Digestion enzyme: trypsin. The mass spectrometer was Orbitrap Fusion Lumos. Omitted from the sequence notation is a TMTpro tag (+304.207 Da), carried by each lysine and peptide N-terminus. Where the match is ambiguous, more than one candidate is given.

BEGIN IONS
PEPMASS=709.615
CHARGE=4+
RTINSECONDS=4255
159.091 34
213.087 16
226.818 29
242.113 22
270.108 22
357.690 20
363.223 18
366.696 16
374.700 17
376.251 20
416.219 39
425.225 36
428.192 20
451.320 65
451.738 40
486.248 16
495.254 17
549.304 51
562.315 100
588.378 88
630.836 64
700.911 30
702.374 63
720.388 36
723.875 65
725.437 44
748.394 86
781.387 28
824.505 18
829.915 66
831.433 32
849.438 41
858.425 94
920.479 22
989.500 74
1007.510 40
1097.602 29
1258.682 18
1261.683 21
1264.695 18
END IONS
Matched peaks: 451.32 is y1, 588.38 is y2, 725.44 is y3, 363.22 is y3 2+, 824.51 is y4, 1097.60 is y7, 549.30 is y7 2+, 630.84 is y8 2+, 723.88 is y9 2+, 781.39 is y10 2+, 829.92 is y11 2+, 858.43 is y12 2+, 376.25 is b1, 562.32 is b3, 748.39 is b4, 849.44 is b5, 920.48 is b6, 1007.51 is b7, 831.43 is b5-H2O, 989.50 is b7-H2O, 213.09 is int(PD), 270.11 is int(GPD), 159.09 is Imm-W
Proposed sequence: AGEWTASIGPDWYGTDVHHK (0.99)
Modifications: only the fixed ones | Calculated monoisotopic mass: 2834.4273 Da | Matched intensity: 71% | Bond coverage: 16 of 19 | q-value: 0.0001 | Residues whose order the peaks leave open: G2-E3, G14-D16